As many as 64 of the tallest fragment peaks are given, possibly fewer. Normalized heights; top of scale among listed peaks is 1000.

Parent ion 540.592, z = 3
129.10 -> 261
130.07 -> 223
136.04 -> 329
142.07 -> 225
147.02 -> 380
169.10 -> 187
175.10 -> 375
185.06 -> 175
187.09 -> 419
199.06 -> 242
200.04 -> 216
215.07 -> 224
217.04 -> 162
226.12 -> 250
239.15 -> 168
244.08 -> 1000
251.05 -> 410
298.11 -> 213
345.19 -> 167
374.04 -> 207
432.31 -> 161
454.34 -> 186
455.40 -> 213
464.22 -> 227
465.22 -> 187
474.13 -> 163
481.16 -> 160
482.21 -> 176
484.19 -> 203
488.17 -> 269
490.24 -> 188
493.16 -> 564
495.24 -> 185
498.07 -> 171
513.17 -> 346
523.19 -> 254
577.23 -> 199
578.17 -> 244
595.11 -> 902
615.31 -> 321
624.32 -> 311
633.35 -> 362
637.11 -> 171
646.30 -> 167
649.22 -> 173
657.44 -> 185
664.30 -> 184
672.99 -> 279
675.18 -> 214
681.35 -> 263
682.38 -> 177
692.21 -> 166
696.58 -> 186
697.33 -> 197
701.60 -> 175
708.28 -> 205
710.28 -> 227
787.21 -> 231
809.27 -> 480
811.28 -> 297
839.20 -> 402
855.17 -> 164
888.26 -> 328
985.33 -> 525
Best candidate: KSS(ph)VLDM(ox)AGGM(ox)GKVK
Assignment confidence: low
Alternatives: KS(ph)SVLDM(ox)AGGM(ox)GKVK [low]
Measured neutral mass: 1618.754 Da
Assigned peaks for the leading candidate: {"595.11": "b5+ or b11++", "493.16": "b9++", "985.33": "b9+", "147.02": "y1+", "513.17": "y10++", "129.10": "y1-H2O+", "578.17": "y5+", "199.06": "b2-NH3+", "710.28": "b6+", "298.11": "b5++", "374.04": "y3+", "577.23": "b5-H2O+", "697.33": "y14-H3PO4++", "482.21": "b4+", "498.07": "y14+++", "692.21": "y7+ or b6-H2O+"}

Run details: The material is from Mus musculus. Acquisition instrument: Orbitrap Fusion Lumos. Fragment tolerance: 0.5 m/z.